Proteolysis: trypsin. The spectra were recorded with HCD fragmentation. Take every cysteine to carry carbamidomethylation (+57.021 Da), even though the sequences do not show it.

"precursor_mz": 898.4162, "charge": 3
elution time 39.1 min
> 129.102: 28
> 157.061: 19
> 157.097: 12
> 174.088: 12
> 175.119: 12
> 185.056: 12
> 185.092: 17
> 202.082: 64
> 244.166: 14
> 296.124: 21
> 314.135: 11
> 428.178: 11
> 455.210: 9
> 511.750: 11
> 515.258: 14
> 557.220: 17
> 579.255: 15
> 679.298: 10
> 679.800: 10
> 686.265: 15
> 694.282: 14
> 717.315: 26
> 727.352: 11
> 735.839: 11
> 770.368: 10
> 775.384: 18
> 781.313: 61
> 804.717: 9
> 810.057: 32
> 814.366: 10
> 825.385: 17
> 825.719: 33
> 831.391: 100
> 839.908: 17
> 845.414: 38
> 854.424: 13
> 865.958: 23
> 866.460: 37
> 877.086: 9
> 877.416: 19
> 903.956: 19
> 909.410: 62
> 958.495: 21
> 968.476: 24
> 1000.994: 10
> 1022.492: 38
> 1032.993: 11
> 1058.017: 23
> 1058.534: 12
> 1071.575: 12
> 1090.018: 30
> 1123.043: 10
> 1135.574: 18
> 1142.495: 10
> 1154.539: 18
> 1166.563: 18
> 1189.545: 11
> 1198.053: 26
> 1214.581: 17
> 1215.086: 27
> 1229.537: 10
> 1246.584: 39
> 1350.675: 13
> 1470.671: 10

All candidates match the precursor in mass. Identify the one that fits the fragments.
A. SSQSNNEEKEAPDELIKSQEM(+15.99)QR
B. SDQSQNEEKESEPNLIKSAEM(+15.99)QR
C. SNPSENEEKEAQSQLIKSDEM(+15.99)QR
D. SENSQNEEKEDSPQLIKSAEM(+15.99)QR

C, that is, SNPSENEEKEAQSQLIKSDEM(+15.99)QR.

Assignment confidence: confident
Ion assignments: 157.097: internal PS-CO | 174.088: a2+ | 175.119: y1+ | 185.056: b2-NH3+ | 185.092: internal PS | 202.082: b2+ | 296.124: internal PSE-H2O | 314.135: internal PSE | 428.178: internal NPSE | 455.210: y7++ | 511.750: y8++ | 515.258: y4-CH4SO+ | 557.220: internal PSENE | 579.255: y4+ | 686.265: internal PSENEE | 694.282: y5+ | 717.315: y6-CH4SO+ | 775.384: y13++ | 781.313: y6+ | 831.391: y14-NH3++ | 839.908: y14++ | 845.414: y7-CH4SO+ | 877.086: prec-CH4SO+++ | 877.416: prec-CH4SO+++ iso1 | 903.956: y15++ | 909.410: y7+ | 958.495: y8-CH4SO+ | 968.476: y16++ | 1000.994: y17-CH4SO++ | 1022.492: y8+ | 1032.993: y17++ | 1058.017: y18-CH4SO++ | 1071.575: y9-CH4SO+ | 1090.018: y18++ | 1135.574: y9+ | 1154.539: y19++ | 1189.545: y20-NH3++ | 1198.053: y20++ | 1214.581: y21-CH4SO++ | 1215.086: y21-CH4SO++ iso1 | 1246.584: y21++ | 1350.675: y11+